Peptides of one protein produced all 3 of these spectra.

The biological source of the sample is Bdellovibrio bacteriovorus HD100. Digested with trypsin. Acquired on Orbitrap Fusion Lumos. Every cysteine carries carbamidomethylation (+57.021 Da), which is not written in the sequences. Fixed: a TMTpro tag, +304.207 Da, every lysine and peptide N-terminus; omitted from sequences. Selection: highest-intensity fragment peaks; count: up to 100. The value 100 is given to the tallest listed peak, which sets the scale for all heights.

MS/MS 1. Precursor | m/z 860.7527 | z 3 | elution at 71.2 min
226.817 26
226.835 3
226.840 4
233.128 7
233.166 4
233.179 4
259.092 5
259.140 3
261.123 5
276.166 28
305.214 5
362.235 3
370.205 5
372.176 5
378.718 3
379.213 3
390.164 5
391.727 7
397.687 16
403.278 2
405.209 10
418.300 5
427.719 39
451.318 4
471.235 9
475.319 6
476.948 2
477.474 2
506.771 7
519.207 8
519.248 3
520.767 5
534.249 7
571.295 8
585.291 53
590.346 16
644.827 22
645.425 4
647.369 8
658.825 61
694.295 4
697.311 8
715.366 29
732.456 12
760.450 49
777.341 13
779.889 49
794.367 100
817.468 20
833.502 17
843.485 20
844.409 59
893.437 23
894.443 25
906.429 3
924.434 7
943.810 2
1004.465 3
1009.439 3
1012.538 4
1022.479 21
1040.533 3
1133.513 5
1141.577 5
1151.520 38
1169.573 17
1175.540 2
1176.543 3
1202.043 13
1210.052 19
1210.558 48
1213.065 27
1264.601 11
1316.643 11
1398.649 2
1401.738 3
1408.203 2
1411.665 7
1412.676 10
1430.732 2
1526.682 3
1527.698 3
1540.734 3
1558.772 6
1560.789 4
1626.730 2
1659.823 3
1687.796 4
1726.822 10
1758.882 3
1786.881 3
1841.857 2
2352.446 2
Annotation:
mz,ion
276.166,y2 +TR
405.209,y3 +E
534.249,y4 +E
697.311,y5 +Y
794.367,y6 +P
397.687,y6^2+
893.437,y7 +V
1022.479,y8 +E
1151.520,y9 +E
1264.601,y10 +I
1411.665,y11 +F
1726.822,y14 +SVE
1841.857,y15 +D
370.205,b3^2+ +YRD
427.719,b4^2+ +D
471.235,b5^2+ +S
1040.533,b6 +V
520.767,b6^2+
1169.573,b7 +E
585.291,b7^2+
1316.643,b8 +F
658.825,b8^2+
715.366,b9^2+ +I
1558.772,b10 +E
779.889,b10^2+
1687.796,b11 +E
844.409,b11^2+
1786.881,b12 +V
259.140,y2-NH3
777.341,y6-NH3
1004.465,y8-H2O
1133.513,y9-H2O
924.434,b5-NH3
1012.538,a6
1141.577,a7
1659.823,a11
1758.882,a12
233.128,internal-PY-CO
259.092,internal-EE
261.123,internal-PY
372.176,internal-IEE
390.164,internal-PYE
519.207,internal-PYEE
519.248,internal-EFIE
305.214,intact tag
894.443,y7 M+1
1412.676,y11 M+1
Peptide call: YRDDSVEFIEEVPYEETR, firm

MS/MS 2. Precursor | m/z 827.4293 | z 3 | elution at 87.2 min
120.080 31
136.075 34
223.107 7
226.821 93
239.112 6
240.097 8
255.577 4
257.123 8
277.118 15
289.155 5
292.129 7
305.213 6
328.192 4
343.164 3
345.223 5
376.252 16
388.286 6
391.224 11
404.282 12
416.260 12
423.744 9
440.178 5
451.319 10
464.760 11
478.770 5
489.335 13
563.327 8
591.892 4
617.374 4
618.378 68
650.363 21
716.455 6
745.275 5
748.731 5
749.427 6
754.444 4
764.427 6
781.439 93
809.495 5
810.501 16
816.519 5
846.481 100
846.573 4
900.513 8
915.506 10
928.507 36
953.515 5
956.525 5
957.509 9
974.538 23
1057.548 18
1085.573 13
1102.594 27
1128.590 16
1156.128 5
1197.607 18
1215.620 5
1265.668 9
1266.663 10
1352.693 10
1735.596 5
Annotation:
mz,ion
345.223,y3 +GLR
416.260,y4 +A
563.327,y5 +F
650.363,y6 +S
749.427,y7 +V
846.481,y8 +P
423.744,y8^2+
974.538,y9 +Q
1102.594,y10 +Q
1265.668,y11 +Y
1352.693,y12 +S
376.252,b1 +A
489.335,b2 +L
618.378,b3 +E
781.439,b4 +Y
928.507,b5 +F
1057.548,b6 +E
1128.590,b7 +A
1215.620,b8 +S
328.192,y3-NH3
956.525,y9-H2O
957.509,y9-NH3
478.770,y9-H2O^2+
1085.573,y10-NH3
1197.607,b8-H2O
900.513,a5
257.123,internal-QQ
277.118,internal-FE
292.129,internal-YQ
440.178,internal-EYF
120.080,F immonium
136.075,Y immonium
305.213,intact tag
1266.663,y11 M+1
Peptide call: ALEYFEASYQQPVSFAGLR, firm

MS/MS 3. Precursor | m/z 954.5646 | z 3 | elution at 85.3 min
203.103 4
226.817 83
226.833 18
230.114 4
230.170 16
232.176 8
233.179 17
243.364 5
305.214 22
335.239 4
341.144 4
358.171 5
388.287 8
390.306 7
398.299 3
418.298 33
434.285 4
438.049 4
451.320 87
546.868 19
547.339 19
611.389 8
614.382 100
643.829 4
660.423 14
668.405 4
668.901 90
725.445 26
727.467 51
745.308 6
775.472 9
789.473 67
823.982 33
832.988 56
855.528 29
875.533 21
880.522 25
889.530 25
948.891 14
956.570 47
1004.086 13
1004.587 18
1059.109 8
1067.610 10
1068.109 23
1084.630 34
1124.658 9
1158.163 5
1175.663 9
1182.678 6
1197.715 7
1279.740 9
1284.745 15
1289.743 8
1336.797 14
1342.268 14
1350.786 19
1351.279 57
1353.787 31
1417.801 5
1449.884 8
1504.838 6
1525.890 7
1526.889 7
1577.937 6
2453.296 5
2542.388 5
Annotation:
mz,ion
451.320,y1 +K
614.382,y2 +Y
727.467,y3 +L
855.528,y4 +Q
956.570,y5 +T
1084.630,y6 +Q
1197.715,y7 +I
1284.745,y8 +S
1525.890,y10 +IQ
418.298,b1 +L
547.339,b2 +E
660.423,b3 +L
546.868,b4^2+ +K
611.389,b5^2+ +E
1336.797,b6 +D
668.901,b6^2+
1449.884,b7 +I
725.445,b7^2+
1577.937,b8 +Q
789.473,b8^2+
832.988,b9^2+ +S
889.530,b10^2+ +I
1004.086,b12^2+ +QT
1068.109,b13^2+ +Q
1124.658,b14^2+ +L
1067.610,y6-NH3
823.982,b9-H2O^2+
880.522,b10-H2O^2+
1059.109,b13-H2O^2+
390.306,a1
948.891,p-NH3^3+
230.114,internal-QT
358.171,internal-QTQ
305.214,intact tag
1004.587,b12^2+ M+1
1526.889,y10 M+1
Peptide call: LELKEDIQSIQTQLYK, firm

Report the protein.
Soluble lytic murein transglycosylase (Bd1285, Q6MNH0).

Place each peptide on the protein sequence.
LELKEDIQSIQTQLYK (205-220), ALEYFEASYQQPVSFAGLR (373-391), YRDDSVEFIEEVPYEETR (696-713).

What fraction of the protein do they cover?
7% of the protein: 53 of 747 residues.